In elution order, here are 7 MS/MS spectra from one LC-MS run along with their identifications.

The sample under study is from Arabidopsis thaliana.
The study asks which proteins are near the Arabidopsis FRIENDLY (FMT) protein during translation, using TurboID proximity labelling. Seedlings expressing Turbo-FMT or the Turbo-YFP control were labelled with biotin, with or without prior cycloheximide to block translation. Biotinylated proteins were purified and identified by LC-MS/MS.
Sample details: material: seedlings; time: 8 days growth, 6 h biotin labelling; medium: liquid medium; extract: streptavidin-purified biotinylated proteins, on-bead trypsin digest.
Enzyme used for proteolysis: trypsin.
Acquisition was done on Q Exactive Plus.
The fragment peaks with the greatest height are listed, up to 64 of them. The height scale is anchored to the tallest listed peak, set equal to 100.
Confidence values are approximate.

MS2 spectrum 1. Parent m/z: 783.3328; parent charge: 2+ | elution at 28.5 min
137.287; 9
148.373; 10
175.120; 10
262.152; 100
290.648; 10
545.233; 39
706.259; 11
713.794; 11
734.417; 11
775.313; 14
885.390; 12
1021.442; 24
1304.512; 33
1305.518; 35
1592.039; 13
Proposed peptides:
1. SREGDHTENYDSR, good
Elemental formula: C61H92N22O27 | Mass error: +0.5 ppm | Intensity explained: 71% | Observed mass: 1564.651 Da
Ions assigned:
137.287; 9 (unknown)
148.373; 10 (unknown)
175.120; 10 (y1)
262.152; 100 (y2)
290.648; 10 (unknown)
545.233; 39 (b5)
706.259; 11 (unknown)
713.794; 11 (unknown)
734.417; 11 (unknown)
775.313; 14 (unknown)
885.390; 12 (unknown)
1021.442; 24 (y8)
1304.512; 33 (b11)
1305.518; 35 (y11-NH3)
1592.039; 13 (unknown)

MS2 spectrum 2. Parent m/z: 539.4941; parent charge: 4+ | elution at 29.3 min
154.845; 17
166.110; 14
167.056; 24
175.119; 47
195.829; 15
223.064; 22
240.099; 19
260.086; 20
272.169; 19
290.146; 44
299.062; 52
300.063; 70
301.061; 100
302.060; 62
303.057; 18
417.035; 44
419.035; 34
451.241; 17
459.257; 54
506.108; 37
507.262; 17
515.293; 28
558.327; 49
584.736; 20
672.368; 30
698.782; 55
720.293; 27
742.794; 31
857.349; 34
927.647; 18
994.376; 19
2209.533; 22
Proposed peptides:
1. KSGVSVNSGGNSSHHSNNDDR, good
Elemental formula: C82H131N33O36 | Mass error: +1.8 ppm | Intensity explained: 33% | Observed mass: 2153.947 Da
Ions assigned:
154.845; 17 (unknown)
166.110; 14 (unknown)
167.056; 24 (unknown)
175.119; 47 (y1)
195.829; 15 (unknown)
223.064; 22 (unknown)
240.099; 19 (unknown)
260.086; 20 (unknown)
272.169; 19 (unknown)
290.146; 44 (y2)
299.062; 52 (unknown)
300.063; 70 (unknown)
301.061; 100 (unknown)
302.060; 62 (unknown)
303.057; 18 (unknown)
417.035; 44 (unknown)
419.035; 34 (unknown)
451.241; 17 (unknown)
459.257; 54 (b5)
506.108; 37 (unknown)
507.262; 17 (unknown)
515.293; 28 (unknown)
558.327; 49 (b6)
584.736; 20 (y10 2+)
672.368; 30 (b7)
698.782; 55 (y13 2+)
720.293; 27 (y6)
742.794; 31 (unknown)
857.349; 34 (y7)
927.647; 18 (unknown)
994.376; 19 (unknown)
2209.533; 22 (unknown)

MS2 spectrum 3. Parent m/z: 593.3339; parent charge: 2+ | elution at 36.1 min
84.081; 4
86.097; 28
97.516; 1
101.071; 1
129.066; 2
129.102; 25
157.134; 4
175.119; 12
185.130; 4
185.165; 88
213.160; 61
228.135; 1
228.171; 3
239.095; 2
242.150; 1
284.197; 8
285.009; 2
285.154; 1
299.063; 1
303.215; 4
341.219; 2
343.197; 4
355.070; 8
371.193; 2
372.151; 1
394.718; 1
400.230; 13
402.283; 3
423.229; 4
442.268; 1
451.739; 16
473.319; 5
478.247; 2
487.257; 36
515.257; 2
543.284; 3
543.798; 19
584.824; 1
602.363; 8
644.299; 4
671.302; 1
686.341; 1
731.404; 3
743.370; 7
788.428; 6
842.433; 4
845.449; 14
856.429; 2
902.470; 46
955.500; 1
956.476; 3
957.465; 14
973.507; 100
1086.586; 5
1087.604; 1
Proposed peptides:
1. VLAGGGEEAVKR, firm
Elemental formula: C50H88N16O17 | Mass error: +1.6 ppm | Intensity explained: 83% | Observed mass: 1184.653 Da
Ions assigned:
84.081; 4 (imm. K-NH3)
86.097; 28 (imm. L/I)
97.516; 1 (unknown)
101.071; 1 (AG-CO internal)
129.066; 2 (AG internal)
129.102; 25 (unknown)
157.134; 4 (LA-CO internal)
175.119; 12 (y1)
185.130; 4 (LA internal)
185.165; 88 (a2)
213.160; 61 (b2)
228.135; 1 (unknown)
228.171; 3 (VK internal)
239.095; 2 (unknown)
242.150; 1 (LAG internal)
284.197; 8 (b3)
285.009; 2 (unknown)
285.154; 1 (unknown)
299.063; 1 (unknown)
303.215; 4 (y2)
341.219; 2 (b4)
343.197; 4 (unknown)
355.070; 8 (unknown)
371.193; 2 (unknown)
372.151; 1 (unknown)
394.718; 1 (y7 2+)
400.230; 13 (unknown)
402.283; 3 (y3)
423.229; 4 (y8 2+)
442.268; 1 (unknown)
451.739; 16 (y9 2+)
473.319; 5 (y4)
478.247; 2 (y10-H2O 2+)
487.257; 36 (y10 2+)
515.257; 2 (unknown)
543.284; 3 (unknown)
543.798; 19 (y11 2+)
584.824; 1 (parent-NH3 2+)
602.363; 8 (y5)
644.299; 4 (unknown)
671.302; 1 (unknown)
686.341; 1 (unknown)
731.404; 3 (y6)
743.370; 7 (unknown)
788.428; 6 (y7)
842.433; 4 (unknown)
845.449; 14 (y8)
856.429; 2 (unknown)
902.470; 46 (y9)
955.500; 1 (y10-H2O)
956.476; 3 (y10-NH3)
957.465; 14 (unknown)
973.507; 100 (y10)
1086.586; 5 (y11)
1087.604; 1 (unknown)

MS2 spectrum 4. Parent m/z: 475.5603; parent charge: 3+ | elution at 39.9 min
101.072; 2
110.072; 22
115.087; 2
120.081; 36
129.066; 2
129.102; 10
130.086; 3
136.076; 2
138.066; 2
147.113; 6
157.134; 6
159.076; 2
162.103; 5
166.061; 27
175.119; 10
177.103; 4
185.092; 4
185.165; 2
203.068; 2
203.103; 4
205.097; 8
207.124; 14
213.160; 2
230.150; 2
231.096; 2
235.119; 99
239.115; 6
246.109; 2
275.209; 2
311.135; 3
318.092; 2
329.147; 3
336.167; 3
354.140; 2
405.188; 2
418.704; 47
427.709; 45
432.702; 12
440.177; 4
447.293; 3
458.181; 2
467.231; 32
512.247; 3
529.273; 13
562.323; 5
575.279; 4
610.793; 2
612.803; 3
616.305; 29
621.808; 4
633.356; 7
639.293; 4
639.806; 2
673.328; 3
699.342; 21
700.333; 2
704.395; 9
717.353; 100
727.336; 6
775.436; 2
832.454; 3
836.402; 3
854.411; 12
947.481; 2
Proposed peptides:
1. FGASDDGAAADATKK, good
Elemental formula: C59H93N17O24 | Mass error: +0.8 ppm | Intensity explained: 16% | Observed mass: 1423.659 Da
Ions assigned:
101.072; 2 (unknown)
110.072; 22 (unknown)
115.087; 2 (unknown)
120.081; 36 (imm. F)
129.066; 2 (unknown)
129.102; 10 (y1-H2O)
130.086; 3 (y1-NH3)
136.076; 2 (unknown)
138.066; 2 (unknown)
147.113; 6 (y1)
157.134; 6 (unknown)
159.076; 2 (unknown)
162.103; 5 (unknown)
166.061; 27 (unknown)
175.119; 10 (unknown)
177.103; 4 (a2)
185.092; 4 (unknown)
185.165; 2 (unknown)
203.068; 2 (unknown)
203.103; 4 (unknown)
205.097; 8 (b2)
207.124; 14 (unknown)
213.160; 2 (unknown)
230.150; 2 (unknown)
231.096; 2 (unknown)
235.119; 99 (unknown)
239.115; 6 (unknown)
246.109; 2 (unknown)
275.209; 2 (y2)
311.135; 3 (unknown)
318.092; 2 (unknown)
329.147; 3 (unknown)
336.167; 3 (unknown)
354.140; 2 (unknown)
405.188; 2 (unknown)
418.704; 47 (unknown)
427.709; 45 (unknown)
432.702; 12 (unknown)
440.177; 4 (unknown)
447.293; 3 (y4)
458.181; 2 (unknown)
467.231; 32 (unknown)
512.247; 3 (unknown)
529.273; 13 (unknown)
562.323; 5 (y5)
575.279; 4 (y12 2+)
610.793; 2 (y13 2+)
612.803; 3 (unknown)
616.305; 29 (unknown)
621.808; 4 (unknown)
633.356; 7 (y6)
639.293; 4 (unknown)
639.806; 2 (unknown)
673.328; 3 (unknown)
699.342; 21 (unknown)
700.333; 2 (unknown)
704.395; 9 (y7)
717.353; 100 (unknown)
727.336; 6 (unknown)
775.436; 2 (y8)
832.454; 3 (y9)
836.402; 3 (unknown)
854.411; 12 (unknown)
947.481; 2 (y10)

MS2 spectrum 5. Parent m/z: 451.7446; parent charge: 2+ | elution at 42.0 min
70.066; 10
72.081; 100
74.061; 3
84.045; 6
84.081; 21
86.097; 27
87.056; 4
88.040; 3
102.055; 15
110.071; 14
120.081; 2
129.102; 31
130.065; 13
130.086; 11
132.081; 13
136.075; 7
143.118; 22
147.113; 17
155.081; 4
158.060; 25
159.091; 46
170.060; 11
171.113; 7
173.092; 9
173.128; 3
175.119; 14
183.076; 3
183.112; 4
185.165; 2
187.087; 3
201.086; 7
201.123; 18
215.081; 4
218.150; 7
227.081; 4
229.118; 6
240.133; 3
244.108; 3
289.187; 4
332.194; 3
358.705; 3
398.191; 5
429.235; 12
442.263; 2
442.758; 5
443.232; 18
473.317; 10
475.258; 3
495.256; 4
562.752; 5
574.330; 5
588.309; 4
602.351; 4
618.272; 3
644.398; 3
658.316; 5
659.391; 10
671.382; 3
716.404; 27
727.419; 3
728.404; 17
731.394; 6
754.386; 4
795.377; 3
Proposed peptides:
1. WGGEGLRK, firm
Elemental formula: C40H63N13O11 | Mass error: -2.6 ppm | Intensity explained: 36% | Observed mass: 901.475 Da
Ions assigned:
70.066; 10 (unknown)
72.081; 100 (unknown)
74.061; 3 (unknown)
84.045; 6 (imm. E-H2O)
84.081; 21 (imm. K-NH3)
86.097; 27 (imm. L/I)
87.056; 4 (unknown)
88.040; 3 (unknown)
102.055; 15 (imm. E)
110.071; 14 (unknown)
120.081; 2 (unknown)
129.102; 31 (y1-H2O)
130.065; 13 (unknown)
130.086; 11 (y1-NH3)
132.081; 13 (unknown)
136.075; 7 (unknown)
143.118; 22 (unknown)
147.113; 17 (y1)
155.081; 4 (unknown)
158.060; 25 (unknown)
159.091; 46 (imm. W)
170.060; 11 (unknown)
171.113; 7 (unknown)
173.092; 9 (unknown)
173.128; 3 (unknown)
175.119; 14 (unknown)
183.076; 3 (unknown)
183.112; 4 (unknown)
185.165; 2 (unknown)
187.087; 3 (unknown)
201.086; 7 (unknown)
201.123; 18 (unknown)
215.081; 4 (unknown)
218.150; 7 (unknown)
227.081; 4 (unknown)
229.118; 6 (unknown)
240.133; 3 (unknown)
244.108; 3 (b2)
289.187; 4 (unknown)
332.194; 3 (unknown)
358.705; 3 (y7 2+)
398.191; 5 (unknown)
429.235; 12 (unknown)
442.263; 2 (unknown)
442.758; 5 (unknown)
443.232; 18 (parent-NH3 2+)
473.317; 10 (y4)
475.258; 3 (unknown)
495.256; 4 (unknown)
562.752; 5 (unknown)
574.330; 5 (unknown)
588.309; 4 (unknown)
602.351; 4 (unknown)
618.272; 3 (unknown)
644.398; 3 (unknown)
658.316; 5 (unknown)
659.391; 10 (y6)
671.382; 3 (unknown)
716.404; 27 (y7)
727.419; 3 (unknown)
728.404; 17 (unknown)
731.394; 6 (unknown)
754.386; 4 (unknown)
795.377; 3 (unknown)

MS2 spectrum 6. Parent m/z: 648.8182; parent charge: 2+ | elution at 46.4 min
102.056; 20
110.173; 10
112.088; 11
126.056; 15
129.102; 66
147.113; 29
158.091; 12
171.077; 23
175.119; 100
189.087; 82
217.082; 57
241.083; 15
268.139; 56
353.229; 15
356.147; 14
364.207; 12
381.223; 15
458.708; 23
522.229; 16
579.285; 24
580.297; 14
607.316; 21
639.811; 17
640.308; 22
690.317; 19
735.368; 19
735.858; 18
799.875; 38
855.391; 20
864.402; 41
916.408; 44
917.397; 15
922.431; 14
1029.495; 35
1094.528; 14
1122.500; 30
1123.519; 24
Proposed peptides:
1. (-17.03)-QRLPENSNAER, firm
Elemental formula: C52H85N19O20 | Mass error: +0.0 ppm | Intensity explained: 45% | Observed mass: 1295.622 Da
Ions assigned:
102.056; 20 (imm. E)
110.173; 10 (unknown)
112.088; 11 (imm. R-NH3)
126.056; 15 (unknown)
129.102; 66 (unknown)
147.113; 29 (unknown)
158.091; 12 (y1-NH3)
171.077; 23 (unknown)
175.119; 100 (y1)
189.087; 82 (unknown)
217.082; 57 (unknown)
241.083; 15 (unknown)
268.139; 56 (b2)
353.229; 15 (a3)
356.147; 14 (unknown)
364.207; 12 (unknown)
381.223; 15 (b3)
458.708; 23 (y8 2+)
522.229; 16 (unknown)
579.285; 24 (unknown)
580.297; 14 (unknown)
607.316; 21 (b5)
639.811; 17 (parent-H2O 2+)
640.308; 22 (parent-NH3 2+)
690.317; 19 (y6)
735.368; 19 (unknown)
735.858; 18 (unknown)
799.875; 38 (unknown)
855.391; 20 (unknown)
864.402; 41 (unknown)
916.408; 44 (y8)
917.397; 15 (unknown)
922.431; 14 (b8)
1029.495; 35 (y9)
1094.528; 14 (unknown)
1122.500; 30 (b10)
1123.519; 24 (unknown)

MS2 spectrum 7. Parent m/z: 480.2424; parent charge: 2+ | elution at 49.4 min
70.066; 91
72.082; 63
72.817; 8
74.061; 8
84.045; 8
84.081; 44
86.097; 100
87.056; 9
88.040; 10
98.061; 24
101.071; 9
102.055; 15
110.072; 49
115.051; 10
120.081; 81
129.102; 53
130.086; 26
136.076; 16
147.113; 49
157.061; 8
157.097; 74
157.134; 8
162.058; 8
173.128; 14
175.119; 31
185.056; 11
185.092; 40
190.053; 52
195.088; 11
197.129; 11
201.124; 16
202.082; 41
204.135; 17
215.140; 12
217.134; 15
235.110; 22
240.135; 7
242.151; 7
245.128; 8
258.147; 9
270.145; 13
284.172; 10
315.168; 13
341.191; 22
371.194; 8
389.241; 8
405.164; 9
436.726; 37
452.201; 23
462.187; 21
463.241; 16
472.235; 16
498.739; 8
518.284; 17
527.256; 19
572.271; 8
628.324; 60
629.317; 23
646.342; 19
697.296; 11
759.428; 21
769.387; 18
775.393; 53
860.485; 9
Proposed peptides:
1. SPFGVMHGK, firm
Elemental formula: C43H66N12O11S | Mass error: +0.8 ppm | Intensity explained: 52% | Observed mass: 958.470 Da
Ions assigned:
70.066; 91 (imm. P)
72.082; 63 (imm. V)
72.817; 8 (unknown)
74.061; 8 (unknown)
84.045; 8 (unknown)
84.081; 44 (imm. K-NH3)
86.097; 100 (unknown)
87.056; 9 (unknown)
88.040; 10 (unknown)
98.061; 24 (unknown)
101.071; 9 (unknown)
102.055; 15 (unknown)
110.072; 49 (imm. H)
115.051; 10 (unknown)
120.081; 81 (imm. F)
129.102; 53 (y1-H2O)
130.086; 26 (y1-NH3)
136.076; 16 (unknown)
147.113; 49 (y1)
157.061; 8 (unknown)
157.097; 74 (a2)
157.134; 8 (unknown)
162.058; 8 (unknown)
173.128; 14 (unknown)
175.119; 31 (unknown)
185.056; 11 (unknown)
185.092; 40 (b2)
190.053; 52 (unknown)
195.088; 11 (HG internal)
197.129; 11 (unknown)
201.124; 16 (unknown)
202.082; 41 (unknown)
204.135; 17 (y2)
215.140; 12 (unknown)
217.134; 15 (PF-CO internal)
235.110; 22 (unknown)
240.135; 7 (unknown)
242.151; 7 (unknown)
245.128; 8 (PF internal)
258.147; 9 (unknown)
270.145; 13 (unknown)
284.172; 10 (unknown)
315.168; 13 (unknown)
341.191; 22 (y3)
371.194; 8 (unknown)
389.241; 8 (unknown)
405.164; 9 (unknown)
436.726; 37 (y8 2+)
452.201; 23 (unknown)
462.187; 21 (unknown)
463.241; 16 (unknown)
472.235; 16 (y4)
498.739; 8 (unknown)
518.284; 17 (unknown)
527.256; 19 (unknown)
572.271; 8 (unknown)
628.324; 60 (y6)
629.317; 23 (unknown)
646.342; 19 (unknown)
697.296; 11 (unknown)
759.428; 21 (unknown)
769.387; 18 (unknown)
775.393; 53 (y7)
860.485; 9 (unknown)
Likely interfering peptide: SNLQELEK [z=2] - b2 (202.08); b3 (315.17); y3 (389.24); y4 (518.28); b5 (572.27); y5 (646.34); y6 (759.43)